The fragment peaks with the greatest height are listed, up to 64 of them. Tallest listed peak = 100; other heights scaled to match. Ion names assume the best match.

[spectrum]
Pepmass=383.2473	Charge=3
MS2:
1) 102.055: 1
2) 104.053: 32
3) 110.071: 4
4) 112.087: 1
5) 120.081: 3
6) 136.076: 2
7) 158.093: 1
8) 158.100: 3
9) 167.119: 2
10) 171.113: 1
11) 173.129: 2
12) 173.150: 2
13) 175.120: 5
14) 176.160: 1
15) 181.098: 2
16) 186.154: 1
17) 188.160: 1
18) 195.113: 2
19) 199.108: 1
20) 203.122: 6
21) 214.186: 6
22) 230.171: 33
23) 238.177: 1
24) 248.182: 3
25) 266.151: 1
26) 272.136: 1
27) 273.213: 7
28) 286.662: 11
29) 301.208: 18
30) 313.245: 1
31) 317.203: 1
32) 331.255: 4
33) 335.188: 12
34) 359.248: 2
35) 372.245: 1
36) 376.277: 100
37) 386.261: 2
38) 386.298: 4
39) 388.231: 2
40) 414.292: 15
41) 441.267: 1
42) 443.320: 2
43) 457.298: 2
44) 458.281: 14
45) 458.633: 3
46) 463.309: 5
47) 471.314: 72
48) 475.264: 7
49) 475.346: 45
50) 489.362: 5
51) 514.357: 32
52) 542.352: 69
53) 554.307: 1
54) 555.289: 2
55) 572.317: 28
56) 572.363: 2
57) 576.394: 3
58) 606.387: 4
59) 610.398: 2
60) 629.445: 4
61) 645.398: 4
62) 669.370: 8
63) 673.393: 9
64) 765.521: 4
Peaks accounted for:
m/z 376.277: y1
m/z 471.314: b3
m/z 542.352: b4
m/z 475.346: y2
m/z 230.171: whole tag
m/z 104.053: Imm-M
m/z 514.357: a4
m/z 301.208: b1
m/z 414.292: b2
m/z 673.393: b5
m/z 273.213: a1
m/z 386.298: a2
m/z 645.398: a5
m/z 606.387: y3
m/z 359.248: y1-NH3
m/z 443.320: a3
m/z 238.177: y2^2+
m/z 171.113: LG internal
Rank 1: [+229.1629]-ALGAMVK[+229.1629], probability 95%
Modifications: a TMT 6/10/11-plex tag on the N-terminus and a TMT 6/10/11-plex tag on K7
Formula: C46[13C]8H96N10[15N]2O12S
Bond coverage: 6 of 6
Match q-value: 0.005
Protein match: Stalled ribosome sensor GCN1 (GCN1, Q92616)
Protein positions: 1680-1686
Order not fixed by the main ion series: none

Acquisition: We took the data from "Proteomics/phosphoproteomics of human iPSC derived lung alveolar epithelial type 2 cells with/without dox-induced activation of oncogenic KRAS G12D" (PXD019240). Organism of origin: Homo sapiens. The sample: strain: iPSC line with NKX2-1 GFP and SFTPC tdTomato reporters; material: iPSC-derived alveolar epithelial type 2 cells; genotype: doxycycline-inducible KRAS G12D in AAVS1; extract: whole proteome; tmt mix: doxycycline vs vehicle. Proteins were subjected to digestion with trypsin. The mass spectrometer used for acquisition was Q Exactive HF-X. Multiply charged fragments may be listed at their singly charged m/z, since the data were charge-deconvoluted.